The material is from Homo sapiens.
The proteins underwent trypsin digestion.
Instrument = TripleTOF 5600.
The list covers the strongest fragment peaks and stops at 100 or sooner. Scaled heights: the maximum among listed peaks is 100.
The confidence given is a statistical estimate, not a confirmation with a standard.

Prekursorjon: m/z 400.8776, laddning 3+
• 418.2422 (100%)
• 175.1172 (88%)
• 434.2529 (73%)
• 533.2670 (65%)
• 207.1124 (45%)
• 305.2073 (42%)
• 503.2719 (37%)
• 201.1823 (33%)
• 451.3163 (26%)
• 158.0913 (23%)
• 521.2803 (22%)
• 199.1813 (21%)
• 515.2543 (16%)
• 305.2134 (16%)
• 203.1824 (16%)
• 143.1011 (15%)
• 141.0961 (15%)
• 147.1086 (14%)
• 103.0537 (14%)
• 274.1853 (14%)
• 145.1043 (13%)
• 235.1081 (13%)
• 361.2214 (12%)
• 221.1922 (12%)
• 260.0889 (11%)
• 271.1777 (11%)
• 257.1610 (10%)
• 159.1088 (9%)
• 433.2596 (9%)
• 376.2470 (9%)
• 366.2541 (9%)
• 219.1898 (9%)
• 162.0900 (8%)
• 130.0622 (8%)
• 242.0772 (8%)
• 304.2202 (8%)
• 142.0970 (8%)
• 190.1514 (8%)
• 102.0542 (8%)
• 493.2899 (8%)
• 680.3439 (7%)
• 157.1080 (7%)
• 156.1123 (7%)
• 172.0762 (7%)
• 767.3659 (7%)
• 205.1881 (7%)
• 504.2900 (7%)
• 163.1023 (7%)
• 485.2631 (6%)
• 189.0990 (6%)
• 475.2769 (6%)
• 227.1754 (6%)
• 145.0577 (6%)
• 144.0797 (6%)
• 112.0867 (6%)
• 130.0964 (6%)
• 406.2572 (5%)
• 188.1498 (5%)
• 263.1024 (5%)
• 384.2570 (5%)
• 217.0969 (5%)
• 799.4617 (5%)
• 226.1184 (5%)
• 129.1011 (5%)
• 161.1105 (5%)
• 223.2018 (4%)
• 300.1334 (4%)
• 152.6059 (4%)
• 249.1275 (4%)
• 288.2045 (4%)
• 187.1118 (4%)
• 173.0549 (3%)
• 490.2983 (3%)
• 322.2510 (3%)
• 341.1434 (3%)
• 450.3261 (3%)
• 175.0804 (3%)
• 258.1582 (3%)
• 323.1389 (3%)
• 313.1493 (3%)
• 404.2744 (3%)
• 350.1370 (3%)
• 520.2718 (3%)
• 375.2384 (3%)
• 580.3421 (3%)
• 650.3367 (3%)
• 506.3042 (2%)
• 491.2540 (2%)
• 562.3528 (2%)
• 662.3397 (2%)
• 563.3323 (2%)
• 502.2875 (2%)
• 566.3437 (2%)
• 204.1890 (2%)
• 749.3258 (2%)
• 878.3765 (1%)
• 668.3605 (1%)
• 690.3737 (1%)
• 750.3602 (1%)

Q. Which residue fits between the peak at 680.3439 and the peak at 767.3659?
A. Subtraction gives 87.0220, which matches the residue mass of serine (S) (87.0320).

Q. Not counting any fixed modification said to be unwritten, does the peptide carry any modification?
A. Reportable modification: yes; an iTRAQ 8-plex tag on the N-terminus.

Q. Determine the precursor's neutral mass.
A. The m/z less the proton mass (1.00728), all multiplied by 3, is 1199.611 Da.

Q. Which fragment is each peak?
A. 418.2422 = y4, 175.1172 = y1, 434.2529 = b1, 533.2670 = y5, 207.1124 = SF-CO internal, 503.2719 = b2-H2O, 158.0913 = y1-NH3, 521.2803 = b2, 515.2543 = y5-H2O, 305.2134 = cleaved tag, 274.1853 = y2, 235.1081 = SF internal, 361.2214 = y3, 260.0889 = DGS internal, 257.1610 = y2-NH3, 242.0772 = DGS-H2O internal, 102.0542 = imm. E, 493.2899 = a2, 680.3439 = y6, 157.1080 = y1-H2O, 767.3659 = y7, 112.0867 = imm. R-NH3, 406.2572 = a1, 263.1024 = FD internal, 217.0969 = SF-H2O internal, 173.0549 = DG internal, 650.3367 = b3-H2O, 668.3605 = b3

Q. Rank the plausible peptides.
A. [+304.2054]-ESFDGSVR
How sure: confident, 99%

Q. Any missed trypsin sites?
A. Missed sites: 0.

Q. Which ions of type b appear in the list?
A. b1, b2 and b3.